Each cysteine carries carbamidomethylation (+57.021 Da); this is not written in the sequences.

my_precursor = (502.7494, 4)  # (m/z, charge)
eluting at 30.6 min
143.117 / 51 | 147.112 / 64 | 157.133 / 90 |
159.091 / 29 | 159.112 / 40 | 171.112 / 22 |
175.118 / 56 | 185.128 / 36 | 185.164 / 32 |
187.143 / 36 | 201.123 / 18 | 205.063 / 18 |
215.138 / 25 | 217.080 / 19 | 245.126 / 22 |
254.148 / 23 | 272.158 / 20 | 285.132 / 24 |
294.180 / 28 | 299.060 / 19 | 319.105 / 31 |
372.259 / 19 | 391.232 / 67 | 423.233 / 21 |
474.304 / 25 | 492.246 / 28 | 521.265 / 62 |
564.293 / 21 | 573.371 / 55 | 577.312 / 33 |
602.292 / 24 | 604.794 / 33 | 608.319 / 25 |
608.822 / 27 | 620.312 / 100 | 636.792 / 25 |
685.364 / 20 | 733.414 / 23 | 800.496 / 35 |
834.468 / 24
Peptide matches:
- KFTDAGVQGDM[+15.9949]KHWPFK [90%]
PTMs: oxidation on M11; Calculated monoisotopic mass: 2006.9673 Da; Matched intensity: 22%; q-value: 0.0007; Precursor neutral mass: 2006.968 Da; Order not fixed by the main ion series: K1-D4, A5-H13
Peaks accounted for:
ion	m/z
y1	147.11
imm. W	159.09
y2	294.18
y3	391.23
b4	492.25
y4	577.31
b6-H2O	602.29
y10-NH3(2+)	636.79

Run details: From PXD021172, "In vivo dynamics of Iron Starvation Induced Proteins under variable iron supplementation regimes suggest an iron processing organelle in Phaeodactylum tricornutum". Species of origin: Phaeodactylum tricornutum. Proteins were subjected to digestion with trypsin. Instrument | Q Exactive Plus.